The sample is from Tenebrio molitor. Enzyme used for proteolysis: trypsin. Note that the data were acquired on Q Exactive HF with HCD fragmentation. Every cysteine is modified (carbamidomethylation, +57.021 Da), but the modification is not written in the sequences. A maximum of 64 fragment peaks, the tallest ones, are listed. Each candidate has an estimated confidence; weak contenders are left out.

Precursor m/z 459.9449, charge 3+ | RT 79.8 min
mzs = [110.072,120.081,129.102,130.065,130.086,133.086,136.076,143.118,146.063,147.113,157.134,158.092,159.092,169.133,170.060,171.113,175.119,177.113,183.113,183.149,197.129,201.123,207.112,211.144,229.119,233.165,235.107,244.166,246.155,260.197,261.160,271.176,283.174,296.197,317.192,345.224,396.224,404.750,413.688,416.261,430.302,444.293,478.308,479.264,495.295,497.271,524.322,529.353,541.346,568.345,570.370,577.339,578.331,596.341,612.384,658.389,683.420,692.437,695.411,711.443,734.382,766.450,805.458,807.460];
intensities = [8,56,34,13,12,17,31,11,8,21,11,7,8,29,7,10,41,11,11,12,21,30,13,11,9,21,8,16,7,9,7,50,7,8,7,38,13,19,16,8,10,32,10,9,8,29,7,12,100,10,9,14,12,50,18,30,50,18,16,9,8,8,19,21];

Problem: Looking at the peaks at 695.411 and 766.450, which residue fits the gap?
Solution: The gap equals 71.039 and corresponds to alanine (A), which has a residue mass of 71.037.

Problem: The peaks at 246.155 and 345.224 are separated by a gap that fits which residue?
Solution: Between the peaks lies a gap of 99.069, matching valine (V), for which the residue mass is 99.068.

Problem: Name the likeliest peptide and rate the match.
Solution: TPLGQVVAAPVVAR (99%)

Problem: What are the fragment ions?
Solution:
y1-NH3	158.092
int. PV-CO	169.133
a2	171.113
y1	175.119
int. PL-CO	183.149
int. PV	197.129
int. PL	211.144
y2	246.155
y5 2+	271.176
int. PVV	296.197
y3	345.224
int. PLGQ	396.224
y4	444.293
b5-H2O	479.264
int. PLGQV	495.295
b5	497.271
y5-NH3	524.322
y5	541.346
a6	568.345
b6-H2O	578.331
b6	596.341
y6	612.384
y7	683.420
b7	695.411
b8	766.450

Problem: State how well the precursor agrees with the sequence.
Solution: The theoretical m/z is 459.9453, which gives an error of -0.8 ppm.

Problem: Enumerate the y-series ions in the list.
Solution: y1, y2, y3, y4, y5, y6 and y7.

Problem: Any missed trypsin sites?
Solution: No missed cleavages.

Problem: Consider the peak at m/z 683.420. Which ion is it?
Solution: Ion y7 is the peak at m/z 683.420: the last 7 residues (AAPVVAR), charge 1+.